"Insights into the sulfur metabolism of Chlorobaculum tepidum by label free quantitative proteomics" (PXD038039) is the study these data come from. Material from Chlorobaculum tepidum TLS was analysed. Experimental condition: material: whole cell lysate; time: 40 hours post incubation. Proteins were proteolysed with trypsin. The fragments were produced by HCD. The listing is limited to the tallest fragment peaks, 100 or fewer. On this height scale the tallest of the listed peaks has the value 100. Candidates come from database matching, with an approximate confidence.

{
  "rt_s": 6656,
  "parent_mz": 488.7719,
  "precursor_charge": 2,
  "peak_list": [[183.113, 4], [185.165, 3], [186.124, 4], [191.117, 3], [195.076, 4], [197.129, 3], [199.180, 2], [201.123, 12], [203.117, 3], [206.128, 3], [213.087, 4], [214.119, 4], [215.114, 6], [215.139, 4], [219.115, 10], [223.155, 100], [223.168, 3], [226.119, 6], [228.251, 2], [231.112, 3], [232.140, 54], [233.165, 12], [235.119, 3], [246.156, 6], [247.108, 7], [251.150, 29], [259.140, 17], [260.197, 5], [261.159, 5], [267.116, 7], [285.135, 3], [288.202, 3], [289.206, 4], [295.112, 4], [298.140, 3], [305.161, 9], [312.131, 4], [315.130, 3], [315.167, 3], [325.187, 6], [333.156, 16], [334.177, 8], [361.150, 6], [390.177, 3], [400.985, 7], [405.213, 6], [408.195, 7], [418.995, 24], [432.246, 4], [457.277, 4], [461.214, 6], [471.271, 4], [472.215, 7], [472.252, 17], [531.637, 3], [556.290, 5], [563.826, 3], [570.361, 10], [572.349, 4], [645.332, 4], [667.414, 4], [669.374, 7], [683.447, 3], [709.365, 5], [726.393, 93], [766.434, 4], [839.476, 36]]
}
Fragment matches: y4 = 556.290, y5 = 669.374, y6 = 726.393, y7 = 839.476, b2 = 251.150, y2-NH3 = 305.161, y6-NH3 = 709.365, a2 = 223.155, AF-CO internal = 191.117, AF internal = 219.115, GLY internal = 334.177, GLYA internal = 405.213
Match: HIGLYAFR 98%
Theoretical neutral mass: 975.5290 Da | Mass error: +0.2 ppm | Share of listed intensity explained: 46% | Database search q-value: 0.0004 | Source protein: 3-deoxy-manno-octulosonate cytidylyltransferase (kdsB, Q8KBF7) | Residues: 177-184 | Taxon: Chlorobaculum tepidum | Precursor neutral mass: 975.529 Da | Residues the ladder does not order: Y5-R8